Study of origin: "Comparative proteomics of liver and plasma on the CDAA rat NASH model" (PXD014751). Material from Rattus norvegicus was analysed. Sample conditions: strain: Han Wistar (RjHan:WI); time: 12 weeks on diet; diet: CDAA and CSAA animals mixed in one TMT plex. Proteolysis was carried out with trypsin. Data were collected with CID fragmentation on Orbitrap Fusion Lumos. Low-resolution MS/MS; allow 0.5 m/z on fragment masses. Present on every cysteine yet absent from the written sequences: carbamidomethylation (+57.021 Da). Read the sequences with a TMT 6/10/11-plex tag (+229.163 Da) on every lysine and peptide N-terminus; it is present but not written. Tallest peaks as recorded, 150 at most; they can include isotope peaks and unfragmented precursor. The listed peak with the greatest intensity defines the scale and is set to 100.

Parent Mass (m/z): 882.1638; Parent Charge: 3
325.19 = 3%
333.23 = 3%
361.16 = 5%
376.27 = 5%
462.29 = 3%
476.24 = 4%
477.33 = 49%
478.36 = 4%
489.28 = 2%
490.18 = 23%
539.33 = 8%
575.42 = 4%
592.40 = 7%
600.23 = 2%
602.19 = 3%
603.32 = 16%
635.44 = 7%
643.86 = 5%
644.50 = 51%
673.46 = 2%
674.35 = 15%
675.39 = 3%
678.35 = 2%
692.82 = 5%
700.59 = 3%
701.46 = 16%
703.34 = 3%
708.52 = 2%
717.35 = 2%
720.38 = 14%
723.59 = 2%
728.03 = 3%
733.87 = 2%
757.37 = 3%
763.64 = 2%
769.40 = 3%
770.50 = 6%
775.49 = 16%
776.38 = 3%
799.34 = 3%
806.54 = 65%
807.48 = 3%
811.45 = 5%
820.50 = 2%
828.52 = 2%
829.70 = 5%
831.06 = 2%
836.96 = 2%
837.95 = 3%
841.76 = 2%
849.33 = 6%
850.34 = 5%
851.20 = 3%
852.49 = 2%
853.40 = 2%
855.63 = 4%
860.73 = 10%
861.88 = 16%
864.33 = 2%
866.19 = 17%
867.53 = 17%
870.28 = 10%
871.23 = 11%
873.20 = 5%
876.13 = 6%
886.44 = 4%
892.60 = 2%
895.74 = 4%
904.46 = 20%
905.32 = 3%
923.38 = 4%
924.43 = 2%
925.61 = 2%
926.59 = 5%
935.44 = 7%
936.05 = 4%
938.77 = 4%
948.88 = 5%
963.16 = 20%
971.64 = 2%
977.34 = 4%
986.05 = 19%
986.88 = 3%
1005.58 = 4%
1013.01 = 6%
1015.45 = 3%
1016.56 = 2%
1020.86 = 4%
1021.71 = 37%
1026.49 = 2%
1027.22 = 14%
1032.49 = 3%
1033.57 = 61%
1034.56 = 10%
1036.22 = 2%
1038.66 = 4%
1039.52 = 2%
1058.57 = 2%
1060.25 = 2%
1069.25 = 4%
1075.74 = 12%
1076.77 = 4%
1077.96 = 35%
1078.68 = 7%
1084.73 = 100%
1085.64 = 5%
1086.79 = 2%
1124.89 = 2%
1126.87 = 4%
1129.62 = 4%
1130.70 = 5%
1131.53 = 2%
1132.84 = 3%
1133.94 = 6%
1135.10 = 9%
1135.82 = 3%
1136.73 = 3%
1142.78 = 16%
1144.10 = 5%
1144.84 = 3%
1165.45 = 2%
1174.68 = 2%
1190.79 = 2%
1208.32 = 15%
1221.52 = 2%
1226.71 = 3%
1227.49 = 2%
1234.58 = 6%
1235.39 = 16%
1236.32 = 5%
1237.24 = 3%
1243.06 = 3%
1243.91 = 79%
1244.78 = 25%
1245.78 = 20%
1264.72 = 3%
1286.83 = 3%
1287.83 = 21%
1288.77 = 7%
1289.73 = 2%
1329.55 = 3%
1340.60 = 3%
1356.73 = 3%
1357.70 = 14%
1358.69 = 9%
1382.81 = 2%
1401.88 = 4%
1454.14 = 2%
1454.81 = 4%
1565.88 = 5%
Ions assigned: 376.27 (y1), 477.33 (y2), 592.40 (y3), 720.38 (y4), 1190.79 (y6), 1287.83 (y7), 644.50 (y7(2+)), 1401.88 (y8), 701.46 (y8(2+)), 806.54 (y10(2+)), 871.23 (y11(2+)), 986.05 (y13(2+)), 1021.71 (y14(2+)), 1077.96 (y15(2+)), 1142.78 (y16(2+)), 361.16 (b1), 490.18 (b2), 603.32 (b3), 674.35 (b4), 904.46 (b6), 1033.57 (b7), 1357.70 (b10), 1454.81 (b11), 963.16 (b13(2+)), 1027.22 (b14(2+)), 1084.73 (b15(2+)), 1135.10 (b16(2+)), 886.44 (b6-H2O), 1075.74 (b15-H2O(2+)), 333.23 (a1), 775.49 (b5 or b12-H2O(2+)), 478.36 (y2+i), 675.39 (b4+i), 905.32 (b6+i), 1034.56 (b7+i), 1288.77 (y7+i), 1358.69 (b10+i)
Candidate: MEIATEEPLNPIKQDTK
Estimated probability: 99%
PTMs: only the fixed ones
Elemental formula: C108[13C]12H201N24[15N]3O36S
Intensity explained: 56%
Backbone bonds with an ion: 13 of 16
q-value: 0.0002
From protein: inorganic diphosphatase (Ppa2, D4A830)
Residues the ladder does not order: T5-E6, P8-L9, I12-K13